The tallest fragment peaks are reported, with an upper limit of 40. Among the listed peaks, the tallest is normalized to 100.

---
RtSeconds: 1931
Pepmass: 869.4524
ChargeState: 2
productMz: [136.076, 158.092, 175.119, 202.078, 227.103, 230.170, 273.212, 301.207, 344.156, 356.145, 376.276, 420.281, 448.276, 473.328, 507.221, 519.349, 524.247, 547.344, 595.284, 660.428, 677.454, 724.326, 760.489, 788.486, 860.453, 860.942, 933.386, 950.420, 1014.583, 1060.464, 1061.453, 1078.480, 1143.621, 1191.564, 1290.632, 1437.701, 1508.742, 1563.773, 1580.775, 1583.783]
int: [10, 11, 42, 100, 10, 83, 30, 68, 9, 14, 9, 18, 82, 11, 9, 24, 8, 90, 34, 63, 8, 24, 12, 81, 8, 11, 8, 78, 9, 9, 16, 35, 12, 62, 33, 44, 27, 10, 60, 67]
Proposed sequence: [TMT6plex]-AFVIQPEEAYGER, almost certain, 99%
Mass error: -2.0 ppm | Intensity explained: 78% | Backbone bonds with an ion: 9 of 12 | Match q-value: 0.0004 | Neutral mass: 1736.890 Da
Matched peaks:
136.08	Y immonium
158.09	y_1-NH3
175.12	y_1
227.10	internal-PE
230.17	whole tag
273.21	a_1
301.21	b_1
344.16	y_3-NH3
356.15	internal-PEE
420.28	a_2
448.28	b_2
507.22	y_4-NH3
519.35	a_3
524.25	y_4
547.34	b_3
595.28	y_5
660.43	b_4
724.33	y_6
760.49	a_5
788.49	b_5
860.45	parent-H2O²⁺
860.94	parent-NH3²⁺
933.39	y_8-NH3
950.42	y_8
1014.58	b_7
1060.46	y_9-H2O
1061.45	y_9-NH3
1078.48	y_9
1143.62	b_8
1191.56	y_10
1290.63	y_11
1437.70	y_12

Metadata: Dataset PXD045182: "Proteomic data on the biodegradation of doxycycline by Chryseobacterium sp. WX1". Sample organism: Chryseobacterium sp. P567. Sample details: strain: WX1; material: cells; time: 24 h; medium: doxycycline degradation medium. Digested with trypsin. Instrument: Orbitrap Exploris 480, HCD.